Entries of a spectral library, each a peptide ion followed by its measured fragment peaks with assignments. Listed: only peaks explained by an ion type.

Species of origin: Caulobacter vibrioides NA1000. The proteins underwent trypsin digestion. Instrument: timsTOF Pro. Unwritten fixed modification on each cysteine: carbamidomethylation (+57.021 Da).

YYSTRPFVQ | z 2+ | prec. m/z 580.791
245.129	1	int. PF
246.144	2	y2
299.138	33	a2
327.134	6	b2
414.168	1	b3
490.266	8	y4
646.368	4	y5
671.311	10	b5
747.415	12	y6
816.436	3	y7-H2O
817.414	3	y7-NH3
834.446	100	y7
887.440	5	a7
915.436	10	b7
979.500	3	y8-H2O
980.485	1	y8-NH3
986.506	10	a8
997.509	19	y8
1014.506	12	b8
Confidence: 0.99